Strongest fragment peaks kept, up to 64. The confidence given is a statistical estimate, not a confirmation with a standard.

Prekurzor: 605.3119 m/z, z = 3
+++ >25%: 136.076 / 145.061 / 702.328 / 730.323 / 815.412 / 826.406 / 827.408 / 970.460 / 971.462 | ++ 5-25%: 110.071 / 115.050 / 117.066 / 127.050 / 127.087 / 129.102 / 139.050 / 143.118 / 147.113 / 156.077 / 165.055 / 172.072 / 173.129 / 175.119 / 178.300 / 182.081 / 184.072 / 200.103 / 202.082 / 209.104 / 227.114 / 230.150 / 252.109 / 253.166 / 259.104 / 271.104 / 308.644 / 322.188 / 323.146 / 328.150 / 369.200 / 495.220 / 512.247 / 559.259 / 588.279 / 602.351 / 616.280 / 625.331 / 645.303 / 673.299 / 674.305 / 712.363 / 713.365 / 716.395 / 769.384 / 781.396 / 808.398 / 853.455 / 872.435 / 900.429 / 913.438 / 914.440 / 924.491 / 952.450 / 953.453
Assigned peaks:
  136.076 Y immonium
  145.061 b2
  129.102 y1-H2O
  602.351 y5
  127.050 b2-H2O
  110.071 H immonium
  184.072 b3-H2O
  117.066 a2
  202.082 b3
  924.491 y8
  716.395 y6
  147.113 y1
  853.455 y7
  872.435 b9-H2O
Leading candidate: GSGNYAQVIAHNPETKK (very likely, 90%)
Mods: none | Elemental formula: C78H124N24O26 | Cleavages seen: 7 of 16 | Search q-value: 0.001 | Source protein: Large ribosomal subunit protein uL2 (O3P69_019233, A0AAW0SVU7) | Species: Scylla paramamosain | Observed mass: 1812.914 Da | Stretches of unproven order: G1-S2, N4-I9, P13-K16

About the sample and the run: Sample from Scylla paramamosain. The proteins were cleaved with trypsin. Peptides were fragmented with HCD and the spectra were recorded on Orbitrap Fusion Lumos.